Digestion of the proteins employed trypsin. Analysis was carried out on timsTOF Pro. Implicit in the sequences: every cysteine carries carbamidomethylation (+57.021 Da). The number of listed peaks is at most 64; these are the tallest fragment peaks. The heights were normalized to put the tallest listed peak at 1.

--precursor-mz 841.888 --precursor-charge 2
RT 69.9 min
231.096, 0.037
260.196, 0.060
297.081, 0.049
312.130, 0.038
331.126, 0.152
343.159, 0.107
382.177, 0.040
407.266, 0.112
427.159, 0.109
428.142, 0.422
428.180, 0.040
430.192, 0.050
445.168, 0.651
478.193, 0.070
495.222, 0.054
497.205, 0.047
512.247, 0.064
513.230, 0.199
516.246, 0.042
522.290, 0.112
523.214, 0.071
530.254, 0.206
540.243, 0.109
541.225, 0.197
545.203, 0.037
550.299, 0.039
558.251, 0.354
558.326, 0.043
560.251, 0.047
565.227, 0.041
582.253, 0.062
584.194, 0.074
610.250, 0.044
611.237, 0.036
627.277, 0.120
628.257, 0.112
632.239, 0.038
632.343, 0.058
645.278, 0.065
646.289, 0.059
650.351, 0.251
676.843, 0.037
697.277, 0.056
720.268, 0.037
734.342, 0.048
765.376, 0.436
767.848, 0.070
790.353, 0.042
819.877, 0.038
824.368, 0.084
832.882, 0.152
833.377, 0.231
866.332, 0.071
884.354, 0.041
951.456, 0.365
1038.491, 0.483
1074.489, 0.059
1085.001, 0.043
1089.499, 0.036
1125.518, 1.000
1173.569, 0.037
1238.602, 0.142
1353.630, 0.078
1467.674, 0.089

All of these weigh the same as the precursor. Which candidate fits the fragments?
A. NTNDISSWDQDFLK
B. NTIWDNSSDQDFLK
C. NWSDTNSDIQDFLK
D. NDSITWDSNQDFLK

Candidate A, NTNDISSWDQDFLK.

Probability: 99%
Assignments: 260.196 y2+, 312.130 b3-H2O+, 331.126 TND internal, 343.159 NDI internal, 407.266 y3+, 427.159 b4-H2O+, 428.142 b4-NH3+, 430.192 NDIS internal, 445.168 b4+, 522.290 y4+, 530.254 a5+, 540.243 b5-H2O+, 541.225 b5-NH3+, 558.251 b5+, 627.277 b6-H2O+, 628.257 b6-NH3+, 632.343 y5-H2O+, 645.278 b6+, 650.351 y5+, 734.342 y12++, 765.376 y6+, 832.882 p-H2O++, 833.377 p-NH3++, 951.456 y7+, 1038.491 y8+, 1125.518 y9+, 1238.602 y10+, 1353.630 y11+, 1467.674 y12+